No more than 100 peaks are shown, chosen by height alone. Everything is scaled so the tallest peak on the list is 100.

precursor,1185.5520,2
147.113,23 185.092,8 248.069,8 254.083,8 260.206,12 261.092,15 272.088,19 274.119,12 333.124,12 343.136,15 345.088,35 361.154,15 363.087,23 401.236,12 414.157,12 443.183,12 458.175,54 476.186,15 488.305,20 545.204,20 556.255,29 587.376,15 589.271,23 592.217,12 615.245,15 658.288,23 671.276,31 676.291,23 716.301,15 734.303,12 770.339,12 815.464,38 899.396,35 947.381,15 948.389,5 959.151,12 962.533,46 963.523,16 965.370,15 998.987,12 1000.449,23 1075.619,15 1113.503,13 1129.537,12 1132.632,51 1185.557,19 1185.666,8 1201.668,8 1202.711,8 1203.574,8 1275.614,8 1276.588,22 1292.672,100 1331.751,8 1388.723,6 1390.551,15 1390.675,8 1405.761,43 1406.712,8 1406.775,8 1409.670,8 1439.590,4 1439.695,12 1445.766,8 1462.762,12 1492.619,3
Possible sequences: {"EMISGDTAC(+57.02)LC(+57.02)GIFNNVDLLK": 0.90}
Molecular formula: C100H164N26O34S3; Error: -7.2 ppm; Share of listed intensity explained: 41%; Bonds covered: 12 of 20; Protein: Bifunctional inhibitor/plant lipid transfer protein/seed storage helical domain-containing protein (CEY00_Acc18437, A0A2R6QHK0); Taxon: Actinidia chinensis
Fragment ions: 147.113 -> y1+, 261.092 -> b2+, 333.124 -> internal TAC(+57.02), 488.305 -> y4+, 587.376 -> y5+, 615.245 -> b6-H2O+, 716.301 -> b7-H2O+, 734.303 -> b7+, 815.464 -> y7+, 962.533 -> y8+, 965.370 -> b9+, 998.987 -> y18++, 1075.619 -> y9+, 1132.632 -> y10+, 1185.557 -> prec++, 1292.672 -> y11+, 1388.723 -> y12-NH3+, 1405.761 -> y12+, 1406.775 -> y12+ M+1

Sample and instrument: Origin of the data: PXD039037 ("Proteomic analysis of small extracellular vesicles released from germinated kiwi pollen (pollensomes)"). The sample originates from Actinidia chinensis. Experimental condition: material: extracellular vesicles from pollen; treatment: germinated pollen; medium: germination medium (10% sucrose, boric acid, calcium nitrate). The enzyme used for digestion was trypsin. The instrument in this experiment was TripleTOF 6600.